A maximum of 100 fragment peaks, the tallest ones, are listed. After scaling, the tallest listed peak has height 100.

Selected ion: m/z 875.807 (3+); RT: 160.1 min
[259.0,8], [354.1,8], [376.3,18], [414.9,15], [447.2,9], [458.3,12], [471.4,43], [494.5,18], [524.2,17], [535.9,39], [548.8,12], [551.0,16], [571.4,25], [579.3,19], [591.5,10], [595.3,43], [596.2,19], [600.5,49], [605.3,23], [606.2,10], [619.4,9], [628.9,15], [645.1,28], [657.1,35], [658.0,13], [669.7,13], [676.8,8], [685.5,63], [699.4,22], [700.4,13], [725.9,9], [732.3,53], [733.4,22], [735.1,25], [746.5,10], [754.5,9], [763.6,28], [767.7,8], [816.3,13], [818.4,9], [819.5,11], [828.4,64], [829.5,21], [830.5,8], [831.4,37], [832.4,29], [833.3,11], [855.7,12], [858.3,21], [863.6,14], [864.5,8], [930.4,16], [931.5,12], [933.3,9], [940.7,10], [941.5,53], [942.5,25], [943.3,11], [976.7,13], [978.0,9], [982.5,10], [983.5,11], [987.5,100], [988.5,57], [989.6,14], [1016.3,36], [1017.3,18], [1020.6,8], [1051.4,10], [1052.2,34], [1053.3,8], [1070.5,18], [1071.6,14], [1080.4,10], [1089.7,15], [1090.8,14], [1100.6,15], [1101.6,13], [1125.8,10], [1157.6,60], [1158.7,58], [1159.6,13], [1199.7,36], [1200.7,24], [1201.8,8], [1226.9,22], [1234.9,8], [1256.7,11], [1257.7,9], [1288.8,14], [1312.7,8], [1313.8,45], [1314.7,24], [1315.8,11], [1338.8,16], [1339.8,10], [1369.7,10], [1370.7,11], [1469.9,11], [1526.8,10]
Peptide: (+229.16)-EVIQELEELGVGIGVVHAGYER
Assignment confidence: very strong, 99%
Other possibilities: none found
Bonds covered: 18 of 21
Protein: DnaJ homolog subfamily C member 16 (DNAJC16, Q9Y2G8)
Position in protein: 183-204
Order taken from the database: E1-V2, Y20-R22
Marked peaks:
y9 987.5
b5 828.4
y11 1157.6
y9 isotope 988.5
y6 732.3
b6 941.5
y13 1313.8
b6^2+ 471.4
y5 595.3
b7^2+ 535.9
y7 831.4
b17^2+ 1016.3
b8 1199.7
b9^2+ or y13^2+ 657.1
b12^2+ 763.6
b3 571.4
b6 isotope 942.5
b11^2+ 735.1
b8 isotope 1200.7
y13 isotope 1314.7
y6 isotope 733.4
b4 699.4
b5 isotope 829.5
y5 isotope 596.2
y11^2+ 579.3
b7 1070.5
y9^2+ 494.5
y4 524.2
y8 930.4
y10^2+ 551.0
y10 1100.6
y12^2+ 628.9
b7 isotope 1071.6
b4 isotope 700.4
y10 isotope 1101.6
y8 isotope 931.5
b2 458.3
y12 1256.7
b10 isotope 1370.7
b10 1369.7
b19^2+ 1080.4
b12-18^2+ 754.5
y12 isotope 1257.7
b11-18^2+ 725.9
b9 1312.7

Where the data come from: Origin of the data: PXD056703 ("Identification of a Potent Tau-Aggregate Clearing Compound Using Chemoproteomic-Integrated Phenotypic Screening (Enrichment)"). Taxonomy: Homo sapiens. Conditions of this sample: strain: SH-SY5Y; material: cell lysate; extract: streptavidin enrichment of probe-labelled proteins. Enzymatic digestion was performed using trypsin. MS2 spectra: CID, acquired on Orbitrap Fusion Lumos. Fragments were measured at unit resolution, so match them within 0.5 m/z.